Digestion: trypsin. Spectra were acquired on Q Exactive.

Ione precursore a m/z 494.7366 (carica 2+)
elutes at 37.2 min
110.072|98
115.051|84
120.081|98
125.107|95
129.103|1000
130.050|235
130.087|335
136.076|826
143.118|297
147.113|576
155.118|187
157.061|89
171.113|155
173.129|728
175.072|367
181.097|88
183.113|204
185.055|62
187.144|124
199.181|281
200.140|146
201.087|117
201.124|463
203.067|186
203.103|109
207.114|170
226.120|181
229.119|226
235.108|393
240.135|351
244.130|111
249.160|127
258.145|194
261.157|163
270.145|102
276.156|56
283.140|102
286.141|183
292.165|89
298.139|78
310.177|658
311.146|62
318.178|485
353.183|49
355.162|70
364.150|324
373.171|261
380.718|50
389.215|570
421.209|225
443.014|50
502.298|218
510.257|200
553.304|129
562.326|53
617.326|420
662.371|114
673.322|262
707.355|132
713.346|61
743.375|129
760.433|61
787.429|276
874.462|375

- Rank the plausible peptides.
  1. DSLYAEYK (secure, 99%)

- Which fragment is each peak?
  [(129.10, "y1-18"), (130.09, "y1-17"), (136.08, "imm Y"), (147.11, "y1"), (175.07, "a2"), (185.06, "b2-18"), (203.07, "b2"), (292.17, "y2-18"), (298.14, "b3-18"), (310.18, "y2"), (364.15, "internal-YAE"), (421.21, "y3-18"), (510.26, "y4"), (673.32, "y5")]
Looks chimeric with: LSGIDIAGNK [z=2] - b2 201.12, b3 258.15, y2 261.16, y3 318.18, y4 389.22, y5 502.30, y6 617.33, y8 787.43, y9 874.46